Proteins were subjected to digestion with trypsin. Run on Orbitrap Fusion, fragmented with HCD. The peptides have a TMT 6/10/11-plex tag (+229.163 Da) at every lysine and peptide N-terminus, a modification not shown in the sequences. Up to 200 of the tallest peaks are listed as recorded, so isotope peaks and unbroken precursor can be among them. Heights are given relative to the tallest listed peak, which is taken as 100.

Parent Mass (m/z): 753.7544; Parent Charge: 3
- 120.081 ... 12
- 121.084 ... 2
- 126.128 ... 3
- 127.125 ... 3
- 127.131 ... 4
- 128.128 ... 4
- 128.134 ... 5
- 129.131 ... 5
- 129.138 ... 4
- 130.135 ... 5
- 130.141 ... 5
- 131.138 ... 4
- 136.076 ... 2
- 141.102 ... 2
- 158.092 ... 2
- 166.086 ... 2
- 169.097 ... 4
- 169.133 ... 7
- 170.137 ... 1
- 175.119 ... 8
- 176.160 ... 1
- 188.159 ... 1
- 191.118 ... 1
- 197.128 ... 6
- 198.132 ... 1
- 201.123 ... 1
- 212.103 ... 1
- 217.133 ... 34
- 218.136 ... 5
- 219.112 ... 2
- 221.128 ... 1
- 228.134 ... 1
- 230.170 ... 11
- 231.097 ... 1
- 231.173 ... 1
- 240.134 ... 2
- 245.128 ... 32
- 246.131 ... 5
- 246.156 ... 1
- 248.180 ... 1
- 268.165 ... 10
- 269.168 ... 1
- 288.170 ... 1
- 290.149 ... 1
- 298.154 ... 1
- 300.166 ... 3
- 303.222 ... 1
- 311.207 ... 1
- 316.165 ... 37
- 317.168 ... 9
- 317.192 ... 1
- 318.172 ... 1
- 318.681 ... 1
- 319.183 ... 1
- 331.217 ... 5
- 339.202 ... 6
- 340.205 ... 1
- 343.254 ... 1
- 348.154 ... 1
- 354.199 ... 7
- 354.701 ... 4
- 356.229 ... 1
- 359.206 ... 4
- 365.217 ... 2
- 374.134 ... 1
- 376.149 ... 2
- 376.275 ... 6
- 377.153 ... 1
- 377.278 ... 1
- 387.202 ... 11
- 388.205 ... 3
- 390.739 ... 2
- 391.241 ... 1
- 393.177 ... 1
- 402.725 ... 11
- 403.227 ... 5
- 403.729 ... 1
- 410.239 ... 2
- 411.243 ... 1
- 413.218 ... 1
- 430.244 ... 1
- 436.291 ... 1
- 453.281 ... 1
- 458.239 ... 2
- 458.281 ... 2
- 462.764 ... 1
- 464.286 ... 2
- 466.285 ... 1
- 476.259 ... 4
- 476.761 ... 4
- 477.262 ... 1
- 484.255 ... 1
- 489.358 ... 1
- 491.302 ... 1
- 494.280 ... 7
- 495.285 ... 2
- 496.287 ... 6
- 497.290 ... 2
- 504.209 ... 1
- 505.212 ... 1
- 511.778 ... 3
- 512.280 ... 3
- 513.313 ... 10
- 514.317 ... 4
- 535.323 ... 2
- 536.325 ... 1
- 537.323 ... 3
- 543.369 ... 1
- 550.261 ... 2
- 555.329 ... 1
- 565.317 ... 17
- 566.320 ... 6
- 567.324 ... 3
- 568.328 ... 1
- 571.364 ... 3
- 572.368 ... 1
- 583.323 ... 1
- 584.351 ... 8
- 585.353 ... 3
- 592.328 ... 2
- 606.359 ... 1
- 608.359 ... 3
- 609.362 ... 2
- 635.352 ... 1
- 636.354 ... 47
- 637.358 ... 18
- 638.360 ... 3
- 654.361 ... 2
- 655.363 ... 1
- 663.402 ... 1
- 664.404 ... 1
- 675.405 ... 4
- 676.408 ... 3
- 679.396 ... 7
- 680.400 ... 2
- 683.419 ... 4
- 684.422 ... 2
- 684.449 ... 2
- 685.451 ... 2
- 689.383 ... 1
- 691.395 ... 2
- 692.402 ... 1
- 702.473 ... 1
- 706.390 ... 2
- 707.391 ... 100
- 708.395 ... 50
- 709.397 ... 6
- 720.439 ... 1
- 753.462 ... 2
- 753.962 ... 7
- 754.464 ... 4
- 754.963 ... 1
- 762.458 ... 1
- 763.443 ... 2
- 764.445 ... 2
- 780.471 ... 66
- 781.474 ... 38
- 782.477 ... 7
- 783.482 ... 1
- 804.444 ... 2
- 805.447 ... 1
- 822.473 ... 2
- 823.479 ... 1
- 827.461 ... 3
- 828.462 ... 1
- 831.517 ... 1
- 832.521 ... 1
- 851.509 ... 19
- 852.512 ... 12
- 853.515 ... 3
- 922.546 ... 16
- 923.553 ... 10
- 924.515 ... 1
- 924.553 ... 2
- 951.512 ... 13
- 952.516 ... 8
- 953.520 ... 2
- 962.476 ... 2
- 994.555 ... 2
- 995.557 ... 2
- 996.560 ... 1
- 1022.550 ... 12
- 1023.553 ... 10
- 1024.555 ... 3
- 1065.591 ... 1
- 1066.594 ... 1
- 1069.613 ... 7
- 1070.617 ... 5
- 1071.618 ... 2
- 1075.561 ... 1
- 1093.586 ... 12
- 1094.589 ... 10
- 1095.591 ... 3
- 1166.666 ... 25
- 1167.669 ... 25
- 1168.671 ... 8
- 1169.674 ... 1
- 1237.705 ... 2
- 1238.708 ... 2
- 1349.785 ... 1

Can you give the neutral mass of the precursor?
Result 2258.241 Da; calc: (m/z − 1.00728) × 3.

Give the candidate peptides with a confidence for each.
TYAAAPFAAPFAAPVAPVAAR
Reliability: firm, 99%

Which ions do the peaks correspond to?
120.081 [Imm-F], 121.084 [Imm-F isotope], 126.128 [reporter], 127.125 [reporter], 127.131 [reporter], 128.128 [reporter], 128.134 [reporter], 129.131 [reporter], 129.138 [reporter], 130.135 [reporter], 130.141 [reporter], 131.138 [reporter], 136.076 [Imm-Y], 141.102 [AP-CO internal], 158.092 [y1-NH3], 169.097 [AP internal], 169.133 [PV-CO internal], 170.137 [PV-CO internal isotope], 175.119 [y1], 191.118 [FA-CO internal], 197.128 [PV internal], 198.132 [PV internal isotope], 217.133 [PF-CO internal], 218.136 [PF-CO internal isotope], 219.112 [FA internal], 230.170 [tag ion], 231.173 [tag ion isotope], 240.134 [AAP internal], 245.128 [PF internal], 246.131 [PF internal isotope], 246.156 [y2], 268.165 [APV internal], 269.168 [APV internal isotope], 290.149 [FAA internal], 300.166 [y3-NH3], 303.222 [a1], 316.165 [APF internal], 317.168 [APF internal isotope], 317.192 [y3], 318.172 [APF internal 2nd isotope], 331.217 [b1], 339.202 [AAPV internal], 340.205 [AAPV internal isotope], 365.217 [PVAP internal], 387.202 [AAPF internal], 388.205 [AAPF internal isotope], 390.739 [y8^2+], 391.241 [y8^2+ isotope], 464.286 [PVAPV internal], 466.285 [a2], 484.255 [PFAAP internal], 494.280 [b2], 495.285 [b2 isotope], 496.287 [y5-NH3], 497.290 [y5-NH3 isotope], 513.313 [y5], 514.317 [y5 isotope], 535.323 [PVAPVA internal], 536.325 [PVAPVA internal isotope], 537.323 [a3], 565.317 [b3], 566.320 [b3 isotope], 567.324 [b3 2nd isotope], 568.328 [b3 3rd isotope], 583.323 [PFAAPV internal], 584.351 [y6], 585.353 [y6 isotope], 608.359 [a4], 609.362 [a4 isotope], 636.354 [b4], 637.358 [b4 isotope], 638.360 [b4 2nd isotope], 679.396 [a5], 680.400 [a5 isotope], 683.419 [y7], 684.422 [y7 isotope], 689.383 [b5-H2O], 707.391 [b5], 708.395 [b5 isotope], 709.397 [b5 2nd isotope], 763.443 [y8-NH3], 764.445 [y8-NH3 isotope], 780.471 [y8], 781.474 [y8 isotope], 782.477 [y8 2nd isotope], 783.482 [y8 3rd isotope], 804.444 [b6], 805.447 [b6 isotope], 851.509 [y9], 852.512 [y9 isotope], 853.515 [y9 2nd isotope], 922.546 [y10], 923.553 [y10 isotope], 924.553 [y10 2nd isotope], 951.512 [b7], 952.516 [b7 isotope], 953.520 [b7 2nd isotope], 994.555 [a8], 995.557 [a8 isotope], 996.560 [a8 2nd isotope], 1022.550 [b8], 1023.553 [b8 isotope], 1024.555 [b8 2nd isotope], 1065.591 [a9], 1066.594 [a9 isotope], 1069.613 [y11], 1070.617 [y11 isotope], 1071.618 [y11 2nd isotope], 1093.586 [b9], 1094.589 [b9 isotope], 1095.591 [b9 2nd isotope], 1166.666 [y12], 1167.669 [y12 isotope], 1168.671 [y12 2nd isotope], 1169.674 [y12 3rd isotope], 1237.705 [y13], 1238.708 [y13 isotope]

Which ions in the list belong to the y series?
y1, y2, y3, y5, y6, y7, y8, y9, y10, y11, y12 and y13.

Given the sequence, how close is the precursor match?
m/z calculated: 753.7544. Resulting error: 0.0 ppm.